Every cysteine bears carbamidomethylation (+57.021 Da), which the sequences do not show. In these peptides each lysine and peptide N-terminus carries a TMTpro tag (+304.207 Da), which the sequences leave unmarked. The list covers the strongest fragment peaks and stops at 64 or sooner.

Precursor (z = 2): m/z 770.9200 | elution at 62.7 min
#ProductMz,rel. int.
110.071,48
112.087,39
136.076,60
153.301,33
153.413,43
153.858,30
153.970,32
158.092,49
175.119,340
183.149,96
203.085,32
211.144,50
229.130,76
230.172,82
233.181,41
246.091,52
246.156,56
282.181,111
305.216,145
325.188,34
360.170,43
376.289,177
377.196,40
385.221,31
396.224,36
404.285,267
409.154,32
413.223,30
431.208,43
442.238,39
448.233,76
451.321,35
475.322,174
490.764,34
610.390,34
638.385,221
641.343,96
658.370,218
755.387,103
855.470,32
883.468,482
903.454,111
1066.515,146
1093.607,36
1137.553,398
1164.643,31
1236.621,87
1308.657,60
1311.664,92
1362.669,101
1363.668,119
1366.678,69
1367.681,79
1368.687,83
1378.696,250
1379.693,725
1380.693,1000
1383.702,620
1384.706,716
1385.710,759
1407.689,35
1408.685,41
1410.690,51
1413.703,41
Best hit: VAYMNPIAMAR
Chance of being right: 0.99
Lower-ranked matches: none
Mass error: +1.8 ppm
Bond coverage: 8 of 10
Observed mass: 1539.825 Da
Matched peaks: y(1) 175.119; y(2) 246.156; y(3) 377.196; y(4) 448.233; y(6) 658.370; y(8) 903.454; y(9) 1066.515; y(10) 1137.553; b(1) 404.285; b(2) 475.322; b(3) 638.385; b(5) 883.468; b(7) 1093.607; b(8) 1164.643; y(1)-NH3 158.092; y(2)-NH3 229.130; y(3)-NH3 360.170; y(4)-NH3 431.208; y(6)-NH3 641.343; y(7)-NH3 755.387; a(1) 376.289; a(3) 610.390; a(5) 855.470; internal PIA 282.181; internal NPI 325.188; internal NPIA 396.224; internal YMN 409.154; internal PIAM 413.223; imm R-NH3 112.087; imm Y 136.076; tag ion 305.216

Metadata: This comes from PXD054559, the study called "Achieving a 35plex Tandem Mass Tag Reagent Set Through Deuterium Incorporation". The material is from Homo sapiens. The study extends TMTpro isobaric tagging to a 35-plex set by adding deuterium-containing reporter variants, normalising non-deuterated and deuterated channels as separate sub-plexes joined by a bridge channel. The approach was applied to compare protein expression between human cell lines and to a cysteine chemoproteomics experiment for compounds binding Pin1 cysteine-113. The sample was digested using trypsin. Peptides were fragmented with HCD.